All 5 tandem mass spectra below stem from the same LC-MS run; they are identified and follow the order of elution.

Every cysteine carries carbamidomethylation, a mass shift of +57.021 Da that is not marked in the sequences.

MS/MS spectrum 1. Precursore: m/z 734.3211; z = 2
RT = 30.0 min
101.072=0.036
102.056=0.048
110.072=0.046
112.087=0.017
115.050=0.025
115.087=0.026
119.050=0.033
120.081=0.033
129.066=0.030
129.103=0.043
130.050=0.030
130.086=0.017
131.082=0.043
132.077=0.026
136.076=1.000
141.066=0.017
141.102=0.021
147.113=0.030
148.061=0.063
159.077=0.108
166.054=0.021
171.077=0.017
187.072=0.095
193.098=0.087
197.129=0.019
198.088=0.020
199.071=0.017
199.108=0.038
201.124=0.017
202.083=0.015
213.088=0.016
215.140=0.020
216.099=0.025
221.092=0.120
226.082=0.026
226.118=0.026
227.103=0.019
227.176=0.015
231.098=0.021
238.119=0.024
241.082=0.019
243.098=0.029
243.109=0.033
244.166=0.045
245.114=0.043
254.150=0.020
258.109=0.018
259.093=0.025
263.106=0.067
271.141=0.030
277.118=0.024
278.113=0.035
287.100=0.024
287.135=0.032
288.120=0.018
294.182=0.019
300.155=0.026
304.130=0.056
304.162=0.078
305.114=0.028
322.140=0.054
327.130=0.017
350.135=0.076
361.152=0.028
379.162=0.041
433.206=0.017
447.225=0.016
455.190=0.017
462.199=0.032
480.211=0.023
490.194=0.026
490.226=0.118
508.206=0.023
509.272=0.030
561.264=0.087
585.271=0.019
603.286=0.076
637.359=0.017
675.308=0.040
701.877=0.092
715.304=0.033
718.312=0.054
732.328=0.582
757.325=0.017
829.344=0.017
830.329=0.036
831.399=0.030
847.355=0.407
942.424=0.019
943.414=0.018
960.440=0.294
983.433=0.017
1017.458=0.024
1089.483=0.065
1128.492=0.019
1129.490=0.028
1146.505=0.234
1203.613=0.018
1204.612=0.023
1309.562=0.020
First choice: TGYGELN[+0.9840]GNAGERE
Confidence: 99%
Peak identities: y1 at 148.061 | y2 at 304.162 | y3 at 433.206 | y4 at 490.226 | y5 at 561.264 | y6 at 675.308 | y7 at 732.328 | y8 at 847.355 | y9 at 960.440 | y10 at 1089.483 | y11 at 1146.505 | y12 at 1309.562 | b2 at 159.077 | b3 at 322.140 | b4 at 379.162 | b5 at 508.206 | y1-H2O at 130.050 | y2-NH3 at 287.135 | y7-NH3 at 715.304 | y8-H2O at 829.344 | y8-NH3 at 830.329 | y9-H2O at 942.424 | y9-NH3 at 943.414 | y11-H2O at 1128.492 | b2-H2O at 141.066 | b3-H2O at 304.130 | b4-H2O at 361.152 | b5-H2O at 490.194 | b7-H2O at 718.312 | a2 at 131.082 | a5 at 480.211 | internal AG-CO at 101.072 | internal AG at 129.066 | internal GE at 187.072 | internal GY-CO at 193.098 | internal GY at 221.092 | internal GNA at 243.109 | internal AGE at 258.109 | internal GYG at 278.113 | internal N[+0.9840]GN at 287.100 | internal GEL at 300.155 | internal YGE at 350.135 | imm E at 102.056 | imm R-NH3 at 112.087 | imm Y at 136.076

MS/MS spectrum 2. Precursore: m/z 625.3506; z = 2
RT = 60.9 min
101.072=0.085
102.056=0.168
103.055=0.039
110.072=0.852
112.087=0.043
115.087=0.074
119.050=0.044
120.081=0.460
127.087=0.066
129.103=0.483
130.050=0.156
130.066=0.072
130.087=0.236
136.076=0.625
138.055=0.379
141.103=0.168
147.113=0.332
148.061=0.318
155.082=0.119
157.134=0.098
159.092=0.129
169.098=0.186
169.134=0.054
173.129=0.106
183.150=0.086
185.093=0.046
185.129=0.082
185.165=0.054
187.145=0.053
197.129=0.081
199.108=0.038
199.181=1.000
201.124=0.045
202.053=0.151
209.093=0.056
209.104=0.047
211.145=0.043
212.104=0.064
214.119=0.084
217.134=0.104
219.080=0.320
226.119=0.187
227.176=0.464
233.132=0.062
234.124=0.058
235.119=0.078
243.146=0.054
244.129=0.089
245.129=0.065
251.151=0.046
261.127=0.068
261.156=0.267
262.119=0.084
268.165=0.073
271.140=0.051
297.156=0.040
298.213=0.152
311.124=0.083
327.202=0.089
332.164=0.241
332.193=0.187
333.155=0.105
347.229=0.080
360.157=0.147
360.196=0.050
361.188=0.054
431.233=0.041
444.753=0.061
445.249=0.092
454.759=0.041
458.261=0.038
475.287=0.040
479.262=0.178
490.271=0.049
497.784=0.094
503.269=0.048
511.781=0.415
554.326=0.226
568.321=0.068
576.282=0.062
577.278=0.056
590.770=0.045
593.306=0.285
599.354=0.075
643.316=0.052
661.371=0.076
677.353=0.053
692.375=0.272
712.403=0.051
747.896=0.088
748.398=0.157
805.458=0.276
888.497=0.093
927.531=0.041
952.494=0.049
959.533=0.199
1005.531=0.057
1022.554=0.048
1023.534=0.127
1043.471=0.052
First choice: LLAM[+15.9949]LVNFANK
Confidence: 99%
Peak identities: y1 at 147.113 | y2 at 261.156 | y3 at 332.193 | y4 at 479.262 | y5 at 593.306 | y5 2+ at 297.156 | y6 at 692.375 | y7 at 805.458 | y8 at 952.494 | y9 at 1023.534 | b2 at 227.176 | b3 at 298.213 | b4 at 445.249 | y1-H2O at 129.103 | y1-NH3 at 130.087 | y2-H2O at 243.146 | y2-NH3 at 244.129 | y5-NH3 at 576.282 | y8-CH4SO at 888.497 | y9-CH4SO at 959.533 | a2 at 199.181 | internal LVN at 327.202 | internal LAM[+15.9949] at 332.164 | internal NFA at 333.155 | internal M[+15.9949]LV at 360.196 | internal VNF at 361.188 | internal AM[+15.9949]LV at 431.233 | imm F at 120.081

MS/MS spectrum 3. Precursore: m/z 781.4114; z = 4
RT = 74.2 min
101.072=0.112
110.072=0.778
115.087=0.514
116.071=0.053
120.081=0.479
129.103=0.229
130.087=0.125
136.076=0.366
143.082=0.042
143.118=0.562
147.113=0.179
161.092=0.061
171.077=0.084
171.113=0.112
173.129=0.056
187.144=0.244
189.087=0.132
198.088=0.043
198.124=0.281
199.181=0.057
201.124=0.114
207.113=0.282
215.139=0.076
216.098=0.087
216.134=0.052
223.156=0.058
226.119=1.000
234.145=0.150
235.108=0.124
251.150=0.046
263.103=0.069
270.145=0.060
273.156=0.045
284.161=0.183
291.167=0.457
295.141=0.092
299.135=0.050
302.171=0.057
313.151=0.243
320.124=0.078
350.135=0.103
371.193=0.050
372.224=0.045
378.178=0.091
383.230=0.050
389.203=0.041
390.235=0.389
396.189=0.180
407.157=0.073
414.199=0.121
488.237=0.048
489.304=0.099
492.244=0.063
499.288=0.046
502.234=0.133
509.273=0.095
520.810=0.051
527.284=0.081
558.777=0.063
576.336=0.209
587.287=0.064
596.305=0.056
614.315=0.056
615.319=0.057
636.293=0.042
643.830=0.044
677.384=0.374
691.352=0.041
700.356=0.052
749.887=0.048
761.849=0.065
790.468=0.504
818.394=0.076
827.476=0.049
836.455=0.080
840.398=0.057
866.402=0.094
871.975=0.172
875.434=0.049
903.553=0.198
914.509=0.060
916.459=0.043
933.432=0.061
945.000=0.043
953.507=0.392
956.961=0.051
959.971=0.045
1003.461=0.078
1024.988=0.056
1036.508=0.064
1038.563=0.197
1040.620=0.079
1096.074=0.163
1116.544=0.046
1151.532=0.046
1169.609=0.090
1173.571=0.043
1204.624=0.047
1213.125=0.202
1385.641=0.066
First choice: GLPQSTISFDGIYANMRMVHILTSVVGSK picked at isotope +1
Confidence: 90%
Peak identities: y1 at 147.113 | y2 at 234.145 | y3 at 291.167 | y4 at 390.235 | y5 at 489.304 | y6 at 576.336 | y7 at 677.384 | y8 at 790.468 | y9 at 903.553 | y10 at 1040.620 | y10 2+ at 520.810 | y15 2+ at 836.455 | y16 2+ at 871.975 | y17 2+ at 953.507 | y19 2+ at 1038.563 | y20 2+ at 1096.074 | y21 2+ at 1169.609 | y22 2+ at 1213.125 | b2 at 171.113 | y1-H2O at 129.103 | y1-NH3 at 130.087 | y2-H2O at 216.134 | y3-H2O at 273.156 | y4-H2O at 372.224 | y17-NH3 2+ at 945.000 | a2 at 143.118 | internal ST-CO at 161.092 | internal ST-H2O at 171.077 | internal IS-CO at 173.129 | internal TI-CO at 187.144 | internal ST at 189.087 | internal QS-H2O at 198.088 | internal PQ-CO at 198.124 | internal IS at 201.124 | internal SF-CO at 207.113 | internal TI at 215.139 | internal QS at 216.098 | internal HI-CO at 223.156 | internal PQ at 226.119 | internal SF at 235.108 | internal HI at 251.150 | internal FD at 263.103 | internal STI-H2O at 284.161 | internal PQS-H2O at 295.141 | internal STI at 302.171 | internal PQS at 313.151 | internal FDG at 320.124 | internal SFD at 350.135 | internal STIS at 389.203 | internal SFDG at 407.157 | internal PQST at 414.199 | internal PQSTI at 527.284 | internal PQSTIS at 614.315 | imm Q at 101.072 | imm H at 110.072 | imm F at 120.081 | imm Y at 136.076 | internal PQSTIS 13C at 615.319

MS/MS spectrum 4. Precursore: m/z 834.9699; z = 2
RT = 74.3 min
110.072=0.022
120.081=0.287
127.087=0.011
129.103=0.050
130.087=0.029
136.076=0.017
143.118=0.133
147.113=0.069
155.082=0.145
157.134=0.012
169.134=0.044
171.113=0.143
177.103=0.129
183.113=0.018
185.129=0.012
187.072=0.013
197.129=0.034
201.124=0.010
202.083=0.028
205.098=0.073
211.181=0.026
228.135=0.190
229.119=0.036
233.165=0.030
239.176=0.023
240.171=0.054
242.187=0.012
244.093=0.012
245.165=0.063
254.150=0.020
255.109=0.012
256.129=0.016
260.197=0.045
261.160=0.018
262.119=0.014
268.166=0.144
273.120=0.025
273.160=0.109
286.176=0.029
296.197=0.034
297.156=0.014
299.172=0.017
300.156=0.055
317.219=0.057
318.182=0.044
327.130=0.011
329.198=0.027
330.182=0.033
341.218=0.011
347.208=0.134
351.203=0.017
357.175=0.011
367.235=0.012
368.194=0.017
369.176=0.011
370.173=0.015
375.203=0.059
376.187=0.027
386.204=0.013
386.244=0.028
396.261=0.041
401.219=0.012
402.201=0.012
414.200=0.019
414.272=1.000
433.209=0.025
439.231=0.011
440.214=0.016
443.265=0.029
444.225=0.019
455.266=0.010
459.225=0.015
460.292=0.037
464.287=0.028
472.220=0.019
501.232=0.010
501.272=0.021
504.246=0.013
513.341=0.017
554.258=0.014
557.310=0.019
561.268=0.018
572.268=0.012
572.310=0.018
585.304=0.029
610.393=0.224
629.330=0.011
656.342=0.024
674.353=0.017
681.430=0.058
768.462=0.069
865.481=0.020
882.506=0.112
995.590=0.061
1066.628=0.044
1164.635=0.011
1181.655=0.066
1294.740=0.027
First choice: GLGFLDALNSAPVPGIK
Confidence: 99%
Peak identities: y1 at 147.113 | y2 at 260.197 | y3 at 317.219 | y4 at 414.272 | y5 at 513.341 | y6 at 610.393 | y7 at 681.430 | y8 at 768.462 | y9 at 882.506 | y10 at 995.590 | y11 at 1066.628 | y12 at 1181.655 | y13 at 1294.740 | b2 at 171.113 | b3 at 228.135 | b4 at 375.203 | b7 at 674.353 | y1-H2O at 129.103 | y1-NH3 at 130.087 | y2-H2O at 242.187 | y4-H2O at 396.261 | y9-NH3 at 865.481 | y12-NH3 at 1164.635 | b6-H2O at 585.304 | b7-H2O at 656.342 | a2 at 143.118 | a4 at 347.208 | internal PG-CO at 127.087 | internal PG at 155.082 | internal AL-CO at 157.134 | internal PV-CO at 169.134 | internal GF-CO at 177.103 | internal AL at 185.129 | internal DA at 187.072 | internal PV at 197.129 | internal LD-CO at 201.124 | internal NS at 202.083 | internal GF at 205.098 | internal LD at 229.119 | internal FL-CO at 233.165 | internal VPG at 254.150 | internal NSA-H2O at 255.109 | internal SAP at 256.129 | internal FL at 261.160 | internal APV at 268.166 | internal NSA at 273.120 | internal ALN at 299.172 | internal LDA at 300.156 | internal LGF at 318.182 | internal PVPG at 351.203 | internal VPGI at 367.235 | internal NSAP at 370.173 | internal FLD at 376.187 | internal ALNS at 386.204 | internal DALN at 414.200 | internal GFLD at 433.209 | internal PVPGI at 464.287 | imm F at 120.081

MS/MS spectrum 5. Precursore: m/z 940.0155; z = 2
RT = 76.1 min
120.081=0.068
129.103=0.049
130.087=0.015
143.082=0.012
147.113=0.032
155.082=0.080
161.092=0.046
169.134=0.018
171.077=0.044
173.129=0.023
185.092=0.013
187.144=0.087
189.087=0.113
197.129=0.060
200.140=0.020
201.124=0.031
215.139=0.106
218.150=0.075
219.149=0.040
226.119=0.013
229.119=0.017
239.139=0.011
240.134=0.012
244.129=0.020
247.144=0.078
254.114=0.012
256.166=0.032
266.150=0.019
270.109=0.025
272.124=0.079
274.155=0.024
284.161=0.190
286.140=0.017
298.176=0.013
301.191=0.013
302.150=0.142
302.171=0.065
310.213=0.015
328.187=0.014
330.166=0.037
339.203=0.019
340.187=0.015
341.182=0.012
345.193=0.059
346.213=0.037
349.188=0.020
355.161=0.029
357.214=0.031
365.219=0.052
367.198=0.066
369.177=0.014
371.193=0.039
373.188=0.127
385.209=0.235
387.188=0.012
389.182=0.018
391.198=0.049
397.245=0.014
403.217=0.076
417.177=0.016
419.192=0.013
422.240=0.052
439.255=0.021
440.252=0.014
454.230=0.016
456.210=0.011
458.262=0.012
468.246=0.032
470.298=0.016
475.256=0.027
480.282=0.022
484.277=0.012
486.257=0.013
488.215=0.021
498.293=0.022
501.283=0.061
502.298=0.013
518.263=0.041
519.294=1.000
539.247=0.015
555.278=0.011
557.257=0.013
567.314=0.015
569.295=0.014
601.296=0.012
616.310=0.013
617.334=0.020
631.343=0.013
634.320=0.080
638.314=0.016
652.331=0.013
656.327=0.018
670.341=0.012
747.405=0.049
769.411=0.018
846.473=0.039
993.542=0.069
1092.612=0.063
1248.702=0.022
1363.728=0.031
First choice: TSLTIDGVVFVIDPGFAK
Confidence: 99%
Peak identities: y1 at 147.113 | y2 at 218.150 | y3 at 365.219 | y4 at 422.240 | y5 at 519.294 | y6 at 634.320 | y7 at 747.405 | y8 at 846.473 | y9 at 993.542 | y10 at 1092.612 | y12 at 1248.702 | y13 at 1363.728 | b2 at 189.087 | b3 at 302.171 | b4 at 403.217 | y1-H2O at 129.103 | y1-NH3 at 130.087 | y2-H2O at 200.140 | y2-NH3 at 201.124 | y6-H2O at 616.310 | b2-H2O at 171.077 | b3-H2O at 284.161 | b4-H2O at 385.209 | b5-H2O at 498.293 | b7-H2O at 670.341 | b8-H2O at 769.411 | a2 at 161.092 | internal PG at 155.082 | internal LT-CO at 187.144 | internal LT-H2O at 197.129 | internal LT at 215.139 | internal VF-CO at 219.149 | internal ID at 229.119 | internal VF at 247.144 | internal GVV at 256.166 | internal DPG at 270.109 | internal DGV at 272.124 | internal IDG at 286.140 | internal PGF at 302.150 | internal VID at 328.187 | internal TID at 330.166 | internal VVF at 346.213 | internal DGVV at 371.193 | internal PGFA at 373.188 | internal TIDG at 387.188 | internal DPGF at 417.177 | internal FVID at 475.256 | imm F at 120.081

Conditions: Organism: Homo sapiens. Ion dissociation was performed by HCD.